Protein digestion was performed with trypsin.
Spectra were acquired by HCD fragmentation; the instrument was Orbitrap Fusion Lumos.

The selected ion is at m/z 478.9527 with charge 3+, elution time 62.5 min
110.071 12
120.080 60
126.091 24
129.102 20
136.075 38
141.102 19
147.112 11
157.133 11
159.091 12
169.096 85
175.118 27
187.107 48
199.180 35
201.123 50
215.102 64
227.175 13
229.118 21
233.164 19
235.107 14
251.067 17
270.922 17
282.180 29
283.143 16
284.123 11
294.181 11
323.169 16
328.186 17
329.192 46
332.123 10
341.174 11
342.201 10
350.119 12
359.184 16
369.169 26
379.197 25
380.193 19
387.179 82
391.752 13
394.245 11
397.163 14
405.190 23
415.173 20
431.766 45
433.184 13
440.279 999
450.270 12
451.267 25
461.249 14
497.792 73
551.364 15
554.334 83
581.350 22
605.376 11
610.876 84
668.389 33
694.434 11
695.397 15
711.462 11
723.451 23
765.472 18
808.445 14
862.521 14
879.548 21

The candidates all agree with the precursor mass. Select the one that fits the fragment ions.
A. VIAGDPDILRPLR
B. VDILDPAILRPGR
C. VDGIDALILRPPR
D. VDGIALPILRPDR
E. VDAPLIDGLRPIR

Candidate B. b and y ion matches: 2 for A, 12 for B, 4 for C, 4 for D and 5 for E.

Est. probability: 0.99
Fragment matches:
175.12: y(1)
329.19: y(3)
711.46: y(6)
391.75: y(7)(2+)
879.55: y(8)
440.28: y(8)(2+)
497.79: y(9)(2+)
554.33: y(10)(2+)
610.88: y(11)(2+)
668.39: y(12)(2+)
215.10: b(2)
328.19: b(3)
581.35: y(5)-17
694.43: y(6)-17
765.47: y(7)-17
862.52: y(8)-17
431.77: y(8)-17(2+)
187.11: a(2)
141.10: int(PA-28)
169.10: int(PA)
199.18: int(IL-28)
201.12: int(DI-28)
227.18: int(IL)
229.12: int(DI)
282.18: int(PAI)
284.12: int(DPA)
342.20: int(DIL)
551.36: int(PAILR)